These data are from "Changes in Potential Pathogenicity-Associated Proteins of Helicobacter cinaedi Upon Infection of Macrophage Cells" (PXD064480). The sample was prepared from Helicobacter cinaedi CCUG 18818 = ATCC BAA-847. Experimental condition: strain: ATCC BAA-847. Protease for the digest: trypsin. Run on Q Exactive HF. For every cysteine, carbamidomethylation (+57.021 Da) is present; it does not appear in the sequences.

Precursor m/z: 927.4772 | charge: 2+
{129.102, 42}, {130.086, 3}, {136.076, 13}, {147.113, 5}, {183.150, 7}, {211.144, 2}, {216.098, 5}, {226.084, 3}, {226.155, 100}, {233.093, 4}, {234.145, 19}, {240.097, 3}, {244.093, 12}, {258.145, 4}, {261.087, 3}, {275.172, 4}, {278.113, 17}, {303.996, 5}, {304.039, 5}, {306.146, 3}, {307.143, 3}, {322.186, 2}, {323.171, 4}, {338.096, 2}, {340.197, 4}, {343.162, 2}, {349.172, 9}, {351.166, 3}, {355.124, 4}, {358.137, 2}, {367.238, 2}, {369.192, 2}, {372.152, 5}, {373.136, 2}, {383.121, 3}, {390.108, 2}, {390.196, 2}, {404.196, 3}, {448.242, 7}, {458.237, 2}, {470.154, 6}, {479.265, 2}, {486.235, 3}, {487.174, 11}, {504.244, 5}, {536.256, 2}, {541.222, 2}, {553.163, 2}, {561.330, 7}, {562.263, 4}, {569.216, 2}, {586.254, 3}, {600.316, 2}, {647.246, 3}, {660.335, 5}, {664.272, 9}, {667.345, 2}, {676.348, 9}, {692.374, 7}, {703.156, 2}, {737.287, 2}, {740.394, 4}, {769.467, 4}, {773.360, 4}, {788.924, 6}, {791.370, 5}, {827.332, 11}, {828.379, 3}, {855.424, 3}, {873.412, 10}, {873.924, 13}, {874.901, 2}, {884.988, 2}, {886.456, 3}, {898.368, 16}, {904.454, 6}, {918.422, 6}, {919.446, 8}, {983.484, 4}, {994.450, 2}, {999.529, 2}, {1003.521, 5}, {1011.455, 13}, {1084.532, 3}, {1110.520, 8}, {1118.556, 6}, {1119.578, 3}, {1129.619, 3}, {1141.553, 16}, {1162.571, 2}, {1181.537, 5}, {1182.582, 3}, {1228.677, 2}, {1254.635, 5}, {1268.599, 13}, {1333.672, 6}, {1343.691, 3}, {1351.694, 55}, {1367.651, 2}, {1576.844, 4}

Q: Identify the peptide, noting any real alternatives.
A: YNPKPIGTGAYMLVDSK
Conf.: firm, 99%
Lower-ranked matches: none in contention

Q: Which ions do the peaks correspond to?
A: y1-H2O+ at 129.102 | y1-NH3+ at 130.086 | imm. Y at 136.076 | y1+ at 147.113 | internal GTG at 216.098 | y2+ at 234.145 | b2-NH3+ at 261.087 | b2+ at 278.113 | internal NPK at 340.197 | y3+ at 349.172 | b3-NH3+ at 358.137 | y4+ at 448.242 | b4-NH3+ at 486.235 | y5+ at 561.330 | b5+ at 600.316 | y13-H2O++ at 667.345 | y13++ at 676.348 | y6+ at 692.374 | y14++ at 740.394 | y15++ at 788.924 | y7+ at 855.424 | y9+ at 983.484 | b10+ at 999.529 | y10+ at 1084.532 | y11+ at 1141.553 | b11+ at 1162.571 | y12+ at 1254.635 | y13-H2O+ at 1333.672 | y13+ at 1351.694 | y15+ at 1576.844
Likely interfering peptide: NEQDVSAVLAYCNDQK [z=2] - b2+ at 244.093 | y2+ at 275.172 | b3+ at 372.152 | y3+ at 390.196 | y4+ at 504.244 | y5+ at 664.272 | y6+ at 827.332 | y7+ at 898.368 | y8+ at 1011.455 | y9+ at 1110.520 | y11+ at 1268.599